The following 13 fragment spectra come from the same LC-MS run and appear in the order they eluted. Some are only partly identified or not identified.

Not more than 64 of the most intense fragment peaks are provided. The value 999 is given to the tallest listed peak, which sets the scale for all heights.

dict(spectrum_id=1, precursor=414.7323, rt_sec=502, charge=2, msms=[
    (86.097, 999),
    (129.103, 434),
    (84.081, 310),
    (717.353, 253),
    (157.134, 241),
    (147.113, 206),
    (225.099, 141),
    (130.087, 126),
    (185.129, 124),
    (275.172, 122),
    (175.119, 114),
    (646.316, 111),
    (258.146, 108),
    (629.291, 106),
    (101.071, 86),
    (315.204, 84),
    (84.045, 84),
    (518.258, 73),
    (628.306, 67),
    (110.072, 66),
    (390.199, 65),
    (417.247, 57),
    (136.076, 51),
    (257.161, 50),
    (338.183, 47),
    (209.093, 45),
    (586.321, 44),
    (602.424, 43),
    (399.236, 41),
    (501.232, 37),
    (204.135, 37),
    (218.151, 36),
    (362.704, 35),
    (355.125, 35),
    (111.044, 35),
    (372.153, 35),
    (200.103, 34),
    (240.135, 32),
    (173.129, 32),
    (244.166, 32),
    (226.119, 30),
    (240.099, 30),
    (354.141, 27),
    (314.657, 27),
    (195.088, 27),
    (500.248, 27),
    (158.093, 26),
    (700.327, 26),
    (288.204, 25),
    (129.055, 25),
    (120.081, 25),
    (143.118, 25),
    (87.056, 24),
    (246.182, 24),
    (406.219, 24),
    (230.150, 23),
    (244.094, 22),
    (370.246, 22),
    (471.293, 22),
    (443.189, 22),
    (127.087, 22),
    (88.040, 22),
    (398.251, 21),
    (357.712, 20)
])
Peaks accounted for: none
Likeliest peptide: no peptide assigned

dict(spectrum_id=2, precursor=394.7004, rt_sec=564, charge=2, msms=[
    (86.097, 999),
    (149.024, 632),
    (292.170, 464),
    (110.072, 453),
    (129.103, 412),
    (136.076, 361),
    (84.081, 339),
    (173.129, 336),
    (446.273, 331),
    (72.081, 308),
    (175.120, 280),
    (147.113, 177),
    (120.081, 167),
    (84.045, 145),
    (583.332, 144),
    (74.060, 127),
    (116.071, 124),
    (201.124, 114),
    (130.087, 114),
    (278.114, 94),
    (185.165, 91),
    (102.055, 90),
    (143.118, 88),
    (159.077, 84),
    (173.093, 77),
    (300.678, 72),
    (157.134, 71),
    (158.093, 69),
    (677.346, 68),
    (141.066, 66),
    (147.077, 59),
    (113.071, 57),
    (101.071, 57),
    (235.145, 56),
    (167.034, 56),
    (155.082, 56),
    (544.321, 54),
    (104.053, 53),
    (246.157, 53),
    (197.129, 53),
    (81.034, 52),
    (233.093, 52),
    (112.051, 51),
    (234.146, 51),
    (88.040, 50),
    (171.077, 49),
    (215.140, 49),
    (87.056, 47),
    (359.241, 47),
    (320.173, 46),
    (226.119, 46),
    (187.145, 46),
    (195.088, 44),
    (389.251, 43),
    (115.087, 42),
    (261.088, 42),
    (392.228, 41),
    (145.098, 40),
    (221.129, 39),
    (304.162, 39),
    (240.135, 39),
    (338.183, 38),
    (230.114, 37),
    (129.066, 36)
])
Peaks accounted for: none
Likeliest peptide: not identified

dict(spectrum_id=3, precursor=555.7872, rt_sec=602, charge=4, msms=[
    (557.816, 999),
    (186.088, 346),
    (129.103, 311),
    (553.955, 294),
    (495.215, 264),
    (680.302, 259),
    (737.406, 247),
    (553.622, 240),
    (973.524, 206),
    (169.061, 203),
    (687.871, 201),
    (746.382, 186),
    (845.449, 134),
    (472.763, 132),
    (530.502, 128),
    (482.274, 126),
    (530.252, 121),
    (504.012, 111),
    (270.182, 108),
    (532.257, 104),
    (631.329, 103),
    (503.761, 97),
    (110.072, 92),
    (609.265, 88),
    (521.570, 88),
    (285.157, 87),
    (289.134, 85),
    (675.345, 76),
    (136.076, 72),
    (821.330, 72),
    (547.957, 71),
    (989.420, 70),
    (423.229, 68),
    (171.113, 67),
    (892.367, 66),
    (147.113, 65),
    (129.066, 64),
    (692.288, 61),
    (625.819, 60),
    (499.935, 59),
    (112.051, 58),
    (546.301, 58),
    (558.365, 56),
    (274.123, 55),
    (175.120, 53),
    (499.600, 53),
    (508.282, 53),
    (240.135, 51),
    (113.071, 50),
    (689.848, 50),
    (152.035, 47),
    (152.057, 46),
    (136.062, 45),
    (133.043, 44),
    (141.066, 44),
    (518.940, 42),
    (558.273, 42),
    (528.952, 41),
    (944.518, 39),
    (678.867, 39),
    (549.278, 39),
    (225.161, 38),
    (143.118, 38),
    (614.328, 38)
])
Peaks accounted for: none
Likeliest peptide: not identified

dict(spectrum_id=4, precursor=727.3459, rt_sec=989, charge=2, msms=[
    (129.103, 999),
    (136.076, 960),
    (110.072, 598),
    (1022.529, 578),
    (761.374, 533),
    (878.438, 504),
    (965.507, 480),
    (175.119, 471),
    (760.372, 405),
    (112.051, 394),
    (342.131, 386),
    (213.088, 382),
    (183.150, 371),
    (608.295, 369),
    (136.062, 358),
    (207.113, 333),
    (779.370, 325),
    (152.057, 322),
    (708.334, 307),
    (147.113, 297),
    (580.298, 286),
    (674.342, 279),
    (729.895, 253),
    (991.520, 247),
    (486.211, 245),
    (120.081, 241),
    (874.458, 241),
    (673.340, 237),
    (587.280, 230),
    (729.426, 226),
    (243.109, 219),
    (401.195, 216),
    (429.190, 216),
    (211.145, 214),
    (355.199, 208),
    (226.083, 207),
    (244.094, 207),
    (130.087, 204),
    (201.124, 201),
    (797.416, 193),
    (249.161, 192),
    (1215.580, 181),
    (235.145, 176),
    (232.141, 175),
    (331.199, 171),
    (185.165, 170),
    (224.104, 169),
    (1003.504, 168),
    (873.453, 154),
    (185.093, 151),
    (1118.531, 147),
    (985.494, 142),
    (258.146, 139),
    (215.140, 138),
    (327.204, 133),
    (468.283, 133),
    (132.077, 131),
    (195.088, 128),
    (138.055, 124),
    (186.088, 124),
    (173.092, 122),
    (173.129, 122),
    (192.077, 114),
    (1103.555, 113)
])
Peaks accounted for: none
Likeliest peptide: not identified

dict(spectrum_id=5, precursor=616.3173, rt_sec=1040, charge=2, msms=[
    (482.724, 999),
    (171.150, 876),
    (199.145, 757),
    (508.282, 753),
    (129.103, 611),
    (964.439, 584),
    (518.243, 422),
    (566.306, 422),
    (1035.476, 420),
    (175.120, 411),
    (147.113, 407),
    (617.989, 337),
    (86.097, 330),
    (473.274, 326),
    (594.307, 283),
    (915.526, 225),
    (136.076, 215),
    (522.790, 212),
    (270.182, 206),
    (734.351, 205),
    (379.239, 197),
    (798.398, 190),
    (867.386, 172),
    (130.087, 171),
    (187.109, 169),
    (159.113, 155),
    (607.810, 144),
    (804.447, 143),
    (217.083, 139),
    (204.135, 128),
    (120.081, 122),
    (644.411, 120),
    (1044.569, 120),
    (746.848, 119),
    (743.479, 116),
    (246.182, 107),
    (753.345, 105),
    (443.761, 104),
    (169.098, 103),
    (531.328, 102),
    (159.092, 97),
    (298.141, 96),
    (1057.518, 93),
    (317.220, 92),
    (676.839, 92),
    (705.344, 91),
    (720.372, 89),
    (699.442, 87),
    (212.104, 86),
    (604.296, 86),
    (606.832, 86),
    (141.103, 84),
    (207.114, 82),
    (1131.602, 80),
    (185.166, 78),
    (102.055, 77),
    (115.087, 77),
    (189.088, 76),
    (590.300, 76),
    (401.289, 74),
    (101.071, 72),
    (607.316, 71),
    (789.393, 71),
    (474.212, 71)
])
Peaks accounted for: 86.097: immonium L/I, 102.055: immonium E, 175.120: y1+, 189.088: a2+, 217.083: b2+, 379.239: y6++, 401.289: y3+, 443.761: y7++, 508.282: y8++, 607.316: parent-H2O++, 607.810: parent-NH3++, 1057.518: b9+
Likeliest peptide: TDEEARELLR
Confidence: likely

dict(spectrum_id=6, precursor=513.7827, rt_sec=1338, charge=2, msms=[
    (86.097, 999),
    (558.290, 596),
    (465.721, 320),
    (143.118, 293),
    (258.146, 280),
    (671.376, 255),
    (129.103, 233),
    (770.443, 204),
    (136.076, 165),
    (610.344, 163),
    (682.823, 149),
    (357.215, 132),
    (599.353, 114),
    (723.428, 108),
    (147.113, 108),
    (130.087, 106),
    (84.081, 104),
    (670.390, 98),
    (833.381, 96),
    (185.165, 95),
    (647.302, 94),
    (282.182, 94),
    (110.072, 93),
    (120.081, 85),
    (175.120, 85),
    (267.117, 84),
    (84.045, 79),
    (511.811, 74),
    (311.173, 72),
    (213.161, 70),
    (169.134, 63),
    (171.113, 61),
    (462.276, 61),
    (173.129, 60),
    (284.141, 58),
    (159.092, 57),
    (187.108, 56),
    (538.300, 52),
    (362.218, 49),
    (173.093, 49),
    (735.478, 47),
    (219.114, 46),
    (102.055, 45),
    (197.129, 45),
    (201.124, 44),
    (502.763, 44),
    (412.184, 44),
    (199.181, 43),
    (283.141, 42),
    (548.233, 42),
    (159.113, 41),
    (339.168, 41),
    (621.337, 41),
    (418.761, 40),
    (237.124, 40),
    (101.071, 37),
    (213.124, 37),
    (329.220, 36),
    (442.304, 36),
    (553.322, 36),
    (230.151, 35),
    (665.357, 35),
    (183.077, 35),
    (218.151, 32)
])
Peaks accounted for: 84.045: immonium E-H2O, 86.097: immonium L/I, 102.055: a1+, 173.093: a2+, 175.120: y1+, 183.077: b2-H2O+, 339.168: b4-H2O+, 599.353: y5+, 670.390: y6+
Likeliest peptide: EAGVAPDLVR
Confidence: possible

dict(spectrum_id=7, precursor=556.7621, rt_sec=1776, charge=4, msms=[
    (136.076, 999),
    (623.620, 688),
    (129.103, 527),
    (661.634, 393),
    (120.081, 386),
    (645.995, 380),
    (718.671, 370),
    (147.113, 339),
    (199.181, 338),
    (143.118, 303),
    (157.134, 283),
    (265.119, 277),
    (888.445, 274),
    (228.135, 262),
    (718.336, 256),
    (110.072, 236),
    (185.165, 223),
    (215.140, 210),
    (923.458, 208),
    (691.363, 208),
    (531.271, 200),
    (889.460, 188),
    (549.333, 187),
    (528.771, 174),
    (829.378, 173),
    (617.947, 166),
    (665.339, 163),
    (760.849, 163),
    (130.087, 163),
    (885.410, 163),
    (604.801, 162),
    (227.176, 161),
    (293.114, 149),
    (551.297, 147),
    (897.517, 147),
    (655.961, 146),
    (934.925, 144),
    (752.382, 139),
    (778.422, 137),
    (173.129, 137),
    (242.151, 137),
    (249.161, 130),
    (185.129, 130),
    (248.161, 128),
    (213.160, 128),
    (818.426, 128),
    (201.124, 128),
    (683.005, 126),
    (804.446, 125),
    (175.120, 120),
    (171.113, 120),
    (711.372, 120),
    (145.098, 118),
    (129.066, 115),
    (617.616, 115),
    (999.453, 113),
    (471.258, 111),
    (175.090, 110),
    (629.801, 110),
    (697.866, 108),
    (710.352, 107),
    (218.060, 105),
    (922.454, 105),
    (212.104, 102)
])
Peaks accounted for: none
Likeliest peptide: no peptide assigned

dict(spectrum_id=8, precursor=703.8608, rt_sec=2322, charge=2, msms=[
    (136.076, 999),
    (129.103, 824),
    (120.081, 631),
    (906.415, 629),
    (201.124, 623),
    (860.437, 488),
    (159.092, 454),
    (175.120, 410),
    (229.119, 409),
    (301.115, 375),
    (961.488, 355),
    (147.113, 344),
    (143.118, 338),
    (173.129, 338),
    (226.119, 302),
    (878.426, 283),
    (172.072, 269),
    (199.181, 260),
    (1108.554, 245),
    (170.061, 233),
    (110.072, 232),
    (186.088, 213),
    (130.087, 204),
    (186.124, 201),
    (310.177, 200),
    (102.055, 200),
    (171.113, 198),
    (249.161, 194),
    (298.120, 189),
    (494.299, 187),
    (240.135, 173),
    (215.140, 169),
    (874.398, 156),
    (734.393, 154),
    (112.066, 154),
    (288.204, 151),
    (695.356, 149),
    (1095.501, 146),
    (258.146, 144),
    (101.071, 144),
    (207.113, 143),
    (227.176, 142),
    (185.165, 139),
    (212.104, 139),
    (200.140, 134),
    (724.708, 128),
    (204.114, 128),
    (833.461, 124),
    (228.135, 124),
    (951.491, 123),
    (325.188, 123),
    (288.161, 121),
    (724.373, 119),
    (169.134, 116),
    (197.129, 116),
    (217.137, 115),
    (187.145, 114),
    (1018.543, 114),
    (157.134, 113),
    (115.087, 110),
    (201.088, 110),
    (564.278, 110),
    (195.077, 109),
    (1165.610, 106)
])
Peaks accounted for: none
Likeliest peptide: unassigned

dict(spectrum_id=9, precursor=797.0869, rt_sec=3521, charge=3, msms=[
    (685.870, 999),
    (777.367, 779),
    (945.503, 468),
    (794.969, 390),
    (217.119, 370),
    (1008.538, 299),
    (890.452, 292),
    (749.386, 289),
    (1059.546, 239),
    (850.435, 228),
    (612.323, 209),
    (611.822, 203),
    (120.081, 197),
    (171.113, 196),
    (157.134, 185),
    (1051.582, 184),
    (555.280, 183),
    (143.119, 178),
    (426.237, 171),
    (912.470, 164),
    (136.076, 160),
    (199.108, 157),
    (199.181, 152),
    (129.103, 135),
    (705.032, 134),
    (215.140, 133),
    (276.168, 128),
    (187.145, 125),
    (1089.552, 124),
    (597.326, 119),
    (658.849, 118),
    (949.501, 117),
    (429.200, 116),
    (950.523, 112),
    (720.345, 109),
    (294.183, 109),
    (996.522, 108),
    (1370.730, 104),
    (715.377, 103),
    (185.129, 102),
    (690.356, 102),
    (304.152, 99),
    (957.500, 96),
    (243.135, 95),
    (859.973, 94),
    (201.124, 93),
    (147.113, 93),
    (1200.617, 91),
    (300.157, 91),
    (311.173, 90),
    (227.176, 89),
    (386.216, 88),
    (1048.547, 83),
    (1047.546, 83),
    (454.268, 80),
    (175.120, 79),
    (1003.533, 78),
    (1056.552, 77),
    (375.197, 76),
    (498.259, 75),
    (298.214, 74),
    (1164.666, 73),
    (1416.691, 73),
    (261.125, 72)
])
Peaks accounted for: 120.081: immonium F, 129.103: y1-H2O+, 147.113: y1+, 157.134: a2+, 185.129: b2+, 217.119: y2-NH3+, 298.214: b3+, 375.197: y7++, 749.386: y7+, 850.435: y8+, 949.501: y9+, 996.522: b19-NH3++
Likeliest peptide: AIIVDKLTVDENEVTPAAEFSK
Confidence: likely

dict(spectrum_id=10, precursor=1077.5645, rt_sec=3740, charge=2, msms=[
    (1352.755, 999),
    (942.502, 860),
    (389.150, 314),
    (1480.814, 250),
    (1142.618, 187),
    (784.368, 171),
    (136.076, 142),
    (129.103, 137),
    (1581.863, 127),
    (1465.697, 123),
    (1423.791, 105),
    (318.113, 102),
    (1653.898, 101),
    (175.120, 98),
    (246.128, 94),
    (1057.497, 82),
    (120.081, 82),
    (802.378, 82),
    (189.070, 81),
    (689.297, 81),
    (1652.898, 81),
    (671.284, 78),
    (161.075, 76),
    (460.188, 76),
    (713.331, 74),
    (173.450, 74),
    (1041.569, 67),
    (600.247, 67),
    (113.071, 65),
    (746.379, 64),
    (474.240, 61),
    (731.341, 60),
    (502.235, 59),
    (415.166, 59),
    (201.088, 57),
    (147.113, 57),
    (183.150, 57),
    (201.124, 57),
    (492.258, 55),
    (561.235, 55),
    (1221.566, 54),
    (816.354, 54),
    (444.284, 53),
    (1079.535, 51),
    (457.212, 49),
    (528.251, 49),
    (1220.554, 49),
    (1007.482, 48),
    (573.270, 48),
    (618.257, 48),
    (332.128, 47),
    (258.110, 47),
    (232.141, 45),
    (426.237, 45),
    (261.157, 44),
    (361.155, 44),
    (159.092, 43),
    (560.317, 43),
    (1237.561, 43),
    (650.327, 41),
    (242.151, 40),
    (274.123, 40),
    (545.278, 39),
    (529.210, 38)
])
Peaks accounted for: none
Likeliest peptide: no reliable match

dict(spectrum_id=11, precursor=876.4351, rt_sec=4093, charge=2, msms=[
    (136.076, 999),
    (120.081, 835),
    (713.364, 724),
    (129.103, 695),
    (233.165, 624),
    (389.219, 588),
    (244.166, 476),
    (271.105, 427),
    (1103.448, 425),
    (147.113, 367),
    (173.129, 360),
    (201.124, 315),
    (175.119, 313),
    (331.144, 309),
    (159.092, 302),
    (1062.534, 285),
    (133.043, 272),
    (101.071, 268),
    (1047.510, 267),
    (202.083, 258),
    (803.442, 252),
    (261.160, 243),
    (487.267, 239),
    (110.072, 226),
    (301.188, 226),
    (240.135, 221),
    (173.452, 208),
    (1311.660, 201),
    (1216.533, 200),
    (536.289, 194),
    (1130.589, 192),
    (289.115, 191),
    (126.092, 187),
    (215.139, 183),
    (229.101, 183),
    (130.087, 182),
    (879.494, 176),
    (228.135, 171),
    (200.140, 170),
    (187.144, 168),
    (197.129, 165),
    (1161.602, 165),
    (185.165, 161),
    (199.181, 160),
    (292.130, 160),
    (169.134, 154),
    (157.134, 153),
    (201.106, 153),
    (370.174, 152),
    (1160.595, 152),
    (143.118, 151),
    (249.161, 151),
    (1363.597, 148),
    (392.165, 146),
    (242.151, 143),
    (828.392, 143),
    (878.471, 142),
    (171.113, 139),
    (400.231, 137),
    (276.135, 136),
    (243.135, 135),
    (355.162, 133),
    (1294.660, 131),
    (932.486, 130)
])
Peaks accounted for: 120.081: immonium F, 129.103: y1-H2O+, 130.087: y1-NH3+, 136.076: immonium Y, 147.113: y1+, 202.083: b2+, 244.166: y2+, 271.105: b3-H2O+, 289.115: b3+, 370.174: b4-H2O+, 1130.589: y10+
Likeliest peptide: SNSVAYSGTYFFALPK
Confidence: likely

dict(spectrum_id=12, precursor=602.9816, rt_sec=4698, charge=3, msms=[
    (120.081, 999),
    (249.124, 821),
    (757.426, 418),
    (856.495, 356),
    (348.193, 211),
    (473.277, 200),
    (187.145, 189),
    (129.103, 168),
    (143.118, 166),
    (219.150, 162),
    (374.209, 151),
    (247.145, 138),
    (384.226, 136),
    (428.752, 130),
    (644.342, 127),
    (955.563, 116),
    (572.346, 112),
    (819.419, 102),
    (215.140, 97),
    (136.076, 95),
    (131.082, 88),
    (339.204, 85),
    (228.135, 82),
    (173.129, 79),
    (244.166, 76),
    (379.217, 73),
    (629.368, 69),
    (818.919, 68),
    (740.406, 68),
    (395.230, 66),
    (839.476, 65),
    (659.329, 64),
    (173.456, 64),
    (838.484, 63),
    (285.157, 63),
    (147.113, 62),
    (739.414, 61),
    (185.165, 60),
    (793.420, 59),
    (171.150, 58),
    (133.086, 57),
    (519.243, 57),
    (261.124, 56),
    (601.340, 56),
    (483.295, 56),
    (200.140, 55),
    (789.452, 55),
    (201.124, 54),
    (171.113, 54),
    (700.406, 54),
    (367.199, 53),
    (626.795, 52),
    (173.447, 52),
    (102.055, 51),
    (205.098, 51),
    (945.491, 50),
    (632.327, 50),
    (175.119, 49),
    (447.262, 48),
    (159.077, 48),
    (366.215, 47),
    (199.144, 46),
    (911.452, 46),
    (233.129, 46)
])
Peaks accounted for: none
Likeliest peptide: no confident match

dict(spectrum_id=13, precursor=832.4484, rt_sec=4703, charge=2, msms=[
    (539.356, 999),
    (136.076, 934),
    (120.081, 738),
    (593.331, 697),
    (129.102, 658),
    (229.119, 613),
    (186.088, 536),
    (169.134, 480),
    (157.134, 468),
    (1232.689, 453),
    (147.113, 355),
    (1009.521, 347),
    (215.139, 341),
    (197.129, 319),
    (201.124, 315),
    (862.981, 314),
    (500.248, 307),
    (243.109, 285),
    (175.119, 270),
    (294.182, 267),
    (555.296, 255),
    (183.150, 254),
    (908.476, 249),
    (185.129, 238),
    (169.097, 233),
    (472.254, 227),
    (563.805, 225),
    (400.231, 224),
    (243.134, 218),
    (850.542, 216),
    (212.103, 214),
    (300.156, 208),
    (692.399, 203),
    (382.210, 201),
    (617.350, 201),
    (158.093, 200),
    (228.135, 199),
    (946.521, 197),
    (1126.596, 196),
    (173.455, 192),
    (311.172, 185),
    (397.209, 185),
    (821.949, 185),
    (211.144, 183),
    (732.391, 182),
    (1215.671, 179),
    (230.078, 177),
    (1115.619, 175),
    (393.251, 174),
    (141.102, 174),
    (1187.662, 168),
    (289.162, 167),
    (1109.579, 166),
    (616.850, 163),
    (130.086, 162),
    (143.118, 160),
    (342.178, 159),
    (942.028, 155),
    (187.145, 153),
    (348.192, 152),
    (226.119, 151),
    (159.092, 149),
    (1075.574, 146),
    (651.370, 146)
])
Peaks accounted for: 136.076: immonium Y, 157.134: a2+, 158.093: y1-NH3+, 175.119: y1+, 185.129: b2+, 348.192: b3+, 732.391: y6+, 946.521: y8+, 1187.662: y10+
Likeliest peptide: ALYELQTILSEIDR
Confidence: possible

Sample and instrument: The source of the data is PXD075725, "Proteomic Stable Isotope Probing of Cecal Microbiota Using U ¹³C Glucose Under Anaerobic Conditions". Sample conditions: organism: mouse cecal microbiota; treatment: 100% U-13C glucose labelling; medium: deoxygenated M9 medium with 0.3 g/L sodium thioglycolate; setting: anaerobic incubation. Proteolytic enzyme: trypsin. Mass spectrometer: Orbitrap Fusion Lumos. Fragmentation method: HCD.